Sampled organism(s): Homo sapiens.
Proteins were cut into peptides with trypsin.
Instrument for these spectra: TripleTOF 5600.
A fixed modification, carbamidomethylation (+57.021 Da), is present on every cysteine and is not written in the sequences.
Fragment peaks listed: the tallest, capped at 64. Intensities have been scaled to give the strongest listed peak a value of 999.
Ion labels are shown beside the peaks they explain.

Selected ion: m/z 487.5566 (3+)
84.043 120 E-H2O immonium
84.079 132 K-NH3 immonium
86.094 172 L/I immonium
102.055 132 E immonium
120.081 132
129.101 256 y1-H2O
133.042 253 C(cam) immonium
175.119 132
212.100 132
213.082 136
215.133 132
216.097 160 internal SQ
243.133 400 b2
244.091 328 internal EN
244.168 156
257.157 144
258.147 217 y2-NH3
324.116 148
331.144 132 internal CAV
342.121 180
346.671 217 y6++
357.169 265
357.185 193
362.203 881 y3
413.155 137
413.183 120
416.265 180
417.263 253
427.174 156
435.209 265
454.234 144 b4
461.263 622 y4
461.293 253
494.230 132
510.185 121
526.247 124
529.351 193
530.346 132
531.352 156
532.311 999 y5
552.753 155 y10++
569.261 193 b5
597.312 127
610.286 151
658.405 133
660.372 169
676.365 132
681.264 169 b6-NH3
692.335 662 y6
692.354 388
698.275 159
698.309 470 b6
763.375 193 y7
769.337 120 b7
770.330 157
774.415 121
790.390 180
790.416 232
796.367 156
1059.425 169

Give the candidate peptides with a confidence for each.
LENPDEACAVSQK
ID confidence: 99%
Competing matches: none in contention

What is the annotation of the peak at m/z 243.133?
The ion at m/z 243.133 is b2, corresponding to the first 2 residues (LE), charge 1+.

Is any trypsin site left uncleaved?
None present.

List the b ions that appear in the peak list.
b2, b4, b5, b6 and b7.